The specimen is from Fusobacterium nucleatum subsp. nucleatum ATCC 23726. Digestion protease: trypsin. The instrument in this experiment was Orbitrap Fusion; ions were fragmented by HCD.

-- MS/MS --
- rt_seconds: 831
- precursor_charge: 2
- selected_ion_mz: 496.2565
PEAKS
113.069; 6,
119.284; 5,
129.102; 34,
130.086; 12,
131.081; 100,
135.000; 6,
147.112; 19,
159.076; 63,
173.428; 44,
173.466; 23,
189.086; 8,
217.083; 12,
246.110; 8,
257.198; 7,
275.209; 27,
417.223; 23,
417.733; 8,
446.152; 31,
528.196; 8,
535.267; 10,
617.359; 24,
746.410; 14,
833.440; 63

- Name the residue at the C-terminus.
  Lysine (K).

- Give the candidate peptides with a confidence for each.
  SASENDIKK
Confidence in the match: 0.99

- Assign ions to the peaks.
  129.102 y1-H2O
130.086 y1-NH3
131.081 a2
147.112 y1
159.076 b2
189.086 internal SE-CO
217.083 internal SE
246.110 b3
257.198 y2-H2O
275.209 y2
417.223 y7++
446.152 internal SEND
617.359 y5
746.410 y6
833.440 y7

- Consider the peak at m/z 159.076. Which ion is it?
  The annotation at m/z 159.076 is b2, which stands for the first 2 residues (SA), charge 1+.

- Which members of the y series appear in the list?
  y1, y2, y5, y6 and y7.

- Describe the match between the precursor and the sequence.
  A theoretical m/z of 496.2564 puts the error at +0.3 ppm.

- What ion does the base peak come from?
  m/z 131.081 is identified as a2, representing the first 2 residues (SA), charge 1+, minus CO.